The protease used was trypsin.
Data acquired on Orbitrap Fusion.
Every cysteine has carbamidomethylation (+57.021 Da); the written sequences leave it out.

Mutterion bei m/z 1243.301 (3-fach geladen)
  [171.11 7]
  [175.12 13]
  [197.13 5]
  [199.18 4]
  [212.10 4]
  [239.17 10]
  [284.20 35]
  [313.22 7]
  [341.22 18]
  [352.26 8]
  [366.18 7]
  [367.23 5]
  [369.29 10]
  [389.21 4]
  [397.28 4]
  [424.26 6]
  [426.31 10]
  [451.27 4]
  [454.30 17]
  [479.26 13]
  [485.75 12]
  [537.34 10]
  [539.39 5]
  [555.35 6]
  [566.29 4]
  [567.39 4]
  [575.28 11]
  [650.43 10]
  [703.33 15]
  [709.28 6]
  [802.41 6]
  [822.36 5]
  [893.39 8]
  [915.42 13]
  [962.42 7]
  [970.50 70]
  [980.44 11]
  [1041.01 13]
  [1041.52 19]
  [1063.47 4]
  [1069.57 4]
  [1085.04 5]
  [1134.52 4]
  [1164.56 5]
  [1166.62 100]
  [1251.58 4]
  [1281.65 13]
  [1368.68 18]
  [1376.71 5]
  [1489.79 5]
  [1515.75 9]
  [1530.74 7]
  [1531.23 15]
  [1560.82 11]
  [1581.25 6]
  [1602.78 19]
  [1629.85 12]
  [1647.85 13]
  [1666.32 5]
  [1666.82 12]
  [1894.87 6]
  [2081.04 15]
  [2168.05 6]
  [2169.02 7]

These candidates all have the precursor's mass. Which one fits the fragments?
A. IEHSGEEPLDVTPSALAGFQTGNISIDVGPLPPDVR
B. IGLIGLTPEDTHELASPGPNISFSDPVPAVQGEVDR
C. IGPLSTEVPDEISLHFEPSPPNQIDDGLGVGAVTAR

The answer is IGLIGLTPEDTHELASPGPNISFSDPVPAVQGEVDR, option B. Matched b and y ion counts: 2 for A, 28 for B and 3 for C.

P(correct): 0.99
Peak identities:
mz,ion
171.11,b2
175.12,y1
197.13,int PV
212.10,int PN
284.20,b3
341.22,int GLIG
366.18,int PGPN
367.23,int VPAV
369.29,a4
389.21,y3
397.28,b4
426.31,a5
454.30,b5
479.26,int PGPNI
485.75,y9^2
539.39,a6
566.29,int PGPNIS
567.39,b6
575.28,y5
650.43,b7-H2O
703.33,y6
709.28,int PEDTHE
802.41,y7
970.50,y9
1041.01,y20^2
1041.52,y20^2+i
1069.57,y10
1166.62,y11
1281.65,y12
1368.68,y13
1376.71,b13
1489.79,b14
1515.75,y14
1530.74,y29^2
1531.23,y29^2+i
1560.82,b15
1581.25,y30^2
1602.78,y15
1629.85,b16-H2O
1647.85,b16
1666.32,y32^2
1666.82,y32^2+i
2081.04,y20
2168.05,y21